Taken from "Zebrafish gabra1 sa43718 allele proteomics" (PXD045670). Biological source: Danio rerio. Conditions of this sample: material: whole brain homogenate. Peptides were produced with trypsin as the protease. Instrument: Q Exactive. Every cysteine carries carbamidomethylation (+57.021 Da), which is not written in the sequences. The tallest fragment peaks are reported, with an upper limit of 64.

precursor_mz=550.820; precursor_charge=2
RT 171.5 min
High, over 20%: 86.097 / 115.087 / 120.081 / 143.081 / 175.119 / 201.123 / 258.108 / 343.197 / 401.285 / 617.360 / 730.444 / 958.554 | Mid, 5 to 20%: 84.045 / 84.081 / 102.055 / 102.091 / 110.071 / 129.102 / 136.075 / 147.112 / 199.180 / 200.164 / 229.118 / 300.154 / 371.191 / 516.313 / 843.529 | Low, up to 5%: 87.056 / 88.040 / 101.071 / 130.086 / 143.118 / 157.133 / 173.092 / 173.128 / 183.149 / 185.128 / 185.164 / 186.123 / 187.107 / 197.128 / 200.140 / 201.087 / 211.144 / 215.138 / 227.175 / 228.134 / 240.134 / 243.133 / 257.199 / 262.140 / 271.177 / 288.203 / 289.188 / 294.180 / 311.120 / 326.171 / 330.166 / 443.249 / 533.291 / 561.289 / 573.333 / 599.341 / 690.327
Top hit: AADIITDLLR [0.99]
Modified residues: none
Chemical formula: C48H85N13O16
Bonds covered: 8 of 9
Species: Danio rerio
Peaks accounted for: y(1) +R 175.119 | y(2) +L 288.203 | y(3) +L 401.285 | y(4) +D 516.313 | y(5) +T 617.360 | y(6) +I 730.444 | y(7) +I 843.529 | y(8) +D 958.554 | b(2) +AA 143.081 | b(3) +D 258.108 | b(4) +I 371.191 | y(2)-NH3 271.177 | a(2) 115.087 | a(4) 343.197 | int IT-H2O 197.128 | int II-CO 199.180 | int DI-CO 201.123 | int IT 215.138 | int II 227.175 | int DI 229.118 | int ADI 300.154 | int ITD 330.166 | int DIIT 443.249 | Imm-L/I 86.097 | Imm-D 88.040